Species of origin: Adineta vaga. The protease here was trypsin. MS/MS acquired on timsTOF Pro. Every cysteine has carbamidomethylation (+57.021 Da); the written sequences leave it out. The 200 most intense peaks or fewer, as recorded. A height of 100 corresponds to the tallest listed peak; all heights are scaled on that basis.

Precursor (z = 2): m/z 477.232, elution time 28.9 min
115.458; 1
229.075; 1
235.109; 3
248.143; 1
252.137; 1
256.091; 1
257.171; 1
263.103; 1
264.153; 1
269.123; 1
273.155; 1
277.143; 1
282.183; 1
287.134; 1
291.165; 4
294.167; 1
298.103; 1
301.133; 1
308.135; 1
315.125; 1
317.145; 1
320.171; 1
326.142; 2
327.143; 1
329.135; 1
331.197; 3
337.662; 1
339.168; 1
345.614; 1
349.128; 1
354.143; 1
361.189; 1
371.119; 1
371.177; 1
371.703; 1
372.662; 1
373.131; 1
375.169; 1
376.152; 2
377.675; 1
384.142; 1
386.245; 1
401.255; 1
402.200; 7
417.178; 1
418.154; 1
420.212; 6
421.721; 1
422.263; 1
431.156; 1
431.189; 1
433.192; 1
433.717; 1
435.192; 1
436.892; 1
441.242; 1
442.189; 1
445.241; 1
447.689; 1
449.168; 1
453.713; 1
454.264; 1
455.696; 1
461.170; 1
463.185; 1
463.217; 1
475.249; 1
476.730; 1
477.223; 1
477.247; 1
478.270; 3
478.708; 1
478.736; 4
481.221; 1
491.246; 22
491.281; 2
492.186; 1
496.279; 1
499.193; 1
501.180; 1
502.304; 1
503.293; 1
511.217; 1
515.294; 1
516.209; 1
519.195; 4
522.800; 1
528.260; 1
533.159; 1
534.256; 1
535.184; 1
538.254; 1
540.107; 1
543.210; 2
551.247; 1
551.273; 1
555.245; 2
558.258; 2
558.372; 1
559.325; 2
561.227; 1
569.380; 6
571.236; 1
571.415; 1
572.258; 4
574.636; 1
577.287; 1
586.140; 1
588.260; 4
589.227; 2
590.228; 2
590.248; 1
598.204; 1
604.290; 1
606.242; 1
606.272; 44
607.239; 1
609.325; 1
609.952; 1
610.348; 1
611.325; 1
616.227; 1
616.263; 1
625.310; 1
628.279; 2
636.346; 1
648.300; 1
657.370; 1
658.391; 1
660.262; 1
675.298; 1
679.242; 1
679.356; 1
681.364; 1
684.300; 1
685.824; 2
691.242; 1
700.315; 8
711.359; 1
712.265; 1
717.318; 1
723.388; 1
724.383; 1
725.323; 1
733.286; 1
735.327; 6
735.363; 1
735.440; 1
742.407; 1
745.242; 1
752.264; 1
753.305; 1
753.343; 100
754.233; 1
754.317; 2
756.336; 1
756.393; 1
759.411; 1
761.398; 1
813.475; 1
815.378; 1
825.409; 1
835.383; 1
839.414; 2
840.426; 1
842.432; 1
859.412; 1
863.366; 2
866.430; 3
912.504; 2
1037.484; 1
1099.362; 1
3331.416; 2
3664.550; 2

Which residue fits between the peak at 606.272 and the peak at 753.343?
The gap is 147.071, which matches phenylalanine (F), residue mass 147.068.

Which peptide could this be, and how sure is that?
SLFDAEGSK
Match confidence: 99%

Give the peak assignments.
y7	753.343
y6	606.272
y5	491.246
y4-H2O	402.200
y4	420.212
y7-H2O	735.327
y3	291.165
y6-H2O	588.260
int. FD-CO	235.109
y8	866.430
b5	534.256
int. FDAE	463.185
int. FD	263.103
y3-H2O	273.155
y8²⁺	433.717
b4	463.217